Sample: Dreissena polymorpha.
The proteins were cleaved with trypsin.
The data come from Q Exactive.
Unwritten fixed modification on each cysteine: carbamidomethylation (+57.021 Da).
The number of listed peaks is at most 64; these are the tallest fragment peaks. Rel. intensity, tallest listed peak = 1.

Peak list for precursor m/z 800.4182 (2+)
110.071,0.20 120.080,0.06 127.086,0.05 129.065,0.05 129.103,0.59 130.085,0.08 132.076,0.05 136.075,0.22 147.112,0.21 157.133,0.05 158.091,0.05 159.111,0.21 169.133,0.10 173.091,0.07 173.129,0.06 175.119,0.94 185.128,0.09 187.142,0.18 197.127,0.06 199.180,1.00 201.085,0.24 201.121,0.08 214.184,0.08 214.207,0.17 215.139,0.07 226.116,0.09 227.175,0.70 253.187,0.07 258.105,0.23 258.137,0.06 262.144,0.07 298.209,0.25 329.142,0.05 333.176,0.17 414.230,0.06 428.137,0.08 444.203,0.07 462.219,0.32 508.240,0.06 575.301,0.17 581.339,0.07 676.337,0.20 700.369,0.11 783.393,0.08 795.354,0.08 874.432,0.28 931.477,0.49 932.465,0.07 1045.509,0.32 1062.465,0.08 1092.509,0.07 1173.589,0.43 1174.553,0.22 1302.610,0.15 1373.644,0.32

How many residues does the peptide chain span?
A total of 16 residues.

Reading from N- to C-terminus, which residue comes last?
Lysine, i.e. K.

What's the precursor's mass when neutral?
By the relation M = (m/z − 1.00728) × 2, M is 1598.822 Da.

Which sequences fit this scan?
IIAEGANGPTTIEADK
Confidence in the match: firm

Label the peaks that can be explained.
[(129.065, "internal GA"), (129.103, "y1-H2O"), (130.085, "y1-NH3"), (147.112, "y1"), (157.133, "internal IA-CO"), (173.091, "internal AE-CO"), (185.128, "internal IA"), (187.142, "internal TI-CO"), (197.127, "internal TI-H2O"), (199.180, "a2"), (201.085, "internal AE"), (215.139, "internal TI"), (227.175, "b2"), (258.105, "internal AEG"), (262.144, "y2"), (298.209, "b3"), (329.142, "internal AEGA"), (333.176, "y3"), (444.203, "y4-H2O"), (462.219, "y4"), (575.301, "y5"), (931.477, "y9"), (1045.509, "y10"), (1173.589, "y12"), (1302.610, "y13"), (1373.644, "y14")]

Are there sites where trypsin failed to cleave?
None present.

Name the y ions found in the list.
y1, y2, y3, y4, y5, y9, y10, y12, y13 and y14.

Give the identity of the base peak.
The annotation at m/z 199.180 is a2, which stands for the first 2 residues (II), charge 1+, minus CO.